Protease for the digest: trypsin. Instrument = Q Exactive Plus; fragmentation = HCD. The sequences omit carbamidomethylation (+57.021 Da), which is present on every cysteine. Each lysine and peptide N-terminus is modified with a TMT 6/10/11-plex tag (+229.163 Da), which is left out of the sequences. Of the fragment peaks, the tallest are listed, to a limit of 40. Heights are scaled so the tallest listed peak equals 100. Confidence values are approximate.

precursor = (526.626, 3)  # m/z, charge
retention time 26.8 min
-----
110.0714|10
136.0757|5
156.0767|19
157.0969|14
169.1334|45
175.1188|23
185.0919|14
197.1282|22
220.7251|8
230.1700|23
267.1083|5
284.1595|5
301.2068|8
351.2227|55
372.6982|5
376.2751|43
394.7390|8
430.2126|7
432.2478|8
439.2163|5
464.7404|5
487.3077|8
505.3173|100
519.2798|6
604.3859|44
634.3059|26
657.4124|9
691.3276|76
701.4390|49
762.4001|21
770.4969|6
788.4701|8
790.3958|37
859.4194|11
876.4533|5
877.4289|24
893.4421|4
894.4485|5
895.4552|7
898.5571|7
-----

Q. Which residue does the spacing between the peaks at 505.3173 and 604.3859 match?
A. The peaks are 99.0686 apart, matching valine (V) with residue mass 99.0684.

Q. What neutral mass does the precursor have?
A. From (m/z − 1.00728) × 3 we get 1576.856 Da.

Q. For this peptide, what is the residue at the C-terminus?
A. K (lysine).

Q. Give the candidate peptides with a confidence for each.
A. AMSDGVSPVEK
Chance of being right: 99%
Could also be: none close

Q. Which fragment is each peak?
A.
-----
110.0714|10 n/a
136.0757|5 n/a
156.0767|19 n/a
157.0969|14 internal GV
169.1334|45 internal PV-28
175.1188|23 n/a
185.0919|14 internal SP
197.1282|22 internal PV
220.7251|8 n/a
230.1700|23 tag ion
267.1083|5 n/a
284.1595|5 internal VSP
301.2068|8 b1
351.2227|55 y4^2
372.6982|5 n/a
376.2751|43 y1
394.7390|8 y5^2
430.2126|7 n/a
432.2478|8 b2
439.2163|5 n/a
464.7404|5 n/a
487.3077|8 y2-18
505.3173|100 y2
519.2798|6 b3
604.3859|44 y3
634.3059|26 b4
657.4124|9 n/a
691.3276|76 b5
701.4390|49 y4
762.4001|21 a6
770.4969|6 n/a
788.4701|8 y5
790.3958|37 b6
859.4194|11 b7-18
876.4533|5 n/a
877.4289|24 b7
893.4421|4 n/a
894.4485|5 n/a
895.4552|7 n/a
898.5571|7 n/a
-----